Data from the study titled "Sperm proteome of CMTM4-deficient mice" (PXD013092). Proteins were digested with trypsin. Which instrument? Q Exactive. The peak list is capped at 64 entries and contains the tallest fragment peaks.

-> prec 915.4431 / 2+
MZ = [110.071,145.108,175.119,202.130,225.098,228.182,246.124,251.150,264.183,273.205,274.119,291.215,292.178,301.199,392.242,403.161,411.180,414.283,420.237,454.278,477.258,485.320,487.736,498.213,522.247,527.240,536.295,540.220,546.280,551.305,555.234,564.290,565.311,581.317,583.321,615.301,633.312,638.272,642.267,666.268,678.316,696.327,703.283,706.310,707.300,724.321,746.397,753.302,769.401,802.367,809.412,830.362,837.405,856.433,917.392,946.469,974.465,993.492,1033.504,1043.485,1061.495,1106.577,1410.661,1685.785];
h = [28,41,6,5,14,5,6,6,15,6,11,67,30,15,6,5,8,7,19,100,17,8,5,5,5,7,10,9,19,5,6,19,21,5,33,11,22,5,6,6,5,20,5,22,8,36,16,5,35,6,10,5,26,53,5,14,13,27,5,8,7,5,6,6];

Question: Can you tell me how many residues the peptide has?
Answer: 12 residues.

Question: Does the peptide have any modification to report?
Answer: Yes, the peptide has an iTRAQ 4-plex tag on the N-terminus, carbamidomethylation on C5 and an iTRAQ 4-plex tag on K12.

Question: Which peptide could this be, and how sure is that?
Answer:
  [+144.1021]-FQGSC[+57.0215]LHSWEYK[+144.1021] (0.99)

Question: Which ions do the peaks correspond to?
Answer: 291.215 -> y1, 454.278 -> y2, 583.321 -> y3, 769.401 -> y4, 856.433 -> y5, 993.492 -> y6, 1106.577 -> y7, 1410.661 -> y10, 292.178 -> b1, 420.237 -> b2, 477.258 -> b3, 564.290 -> b4, 724.321 -> b5, 837.405 -> b6, 974.465 -> b7, 487.736 -> b7 2+, 1061.495 -> b8, 273.205 -> y1-H2O, 565.311 -> y3-H2O, 546.280 -> b4-H2O, 706.310 -> b5-H2O, 707.300 -> b5-NH3, 1043.485 -> b8-H2O, 522.247 -> b8-H2O 2+, 264.183 -> a1, 392.242 -> a2, 536.295 -> a4, 696.327 -> a5, 809.412 -> a6, 946.469 -> a7, 1033.504 -> a8, 225.098 -> int(HS), 246.124 -> int(SW-CO), 251.150 -> int(LH), 274.119 -> int(SW), 403.161 -> int(SWE), 411.180 -> int(C[+57.0215]LH), 498.213 -> int(SC[+57.0215]LH), 540.220 -> int(HSWE), 110.071 -> imm H, 145.108 -> tag ion

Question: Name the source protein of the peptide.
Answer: Flavin-containing monooxygenase (Gm4846, B2RWH8), residues 167 to 178.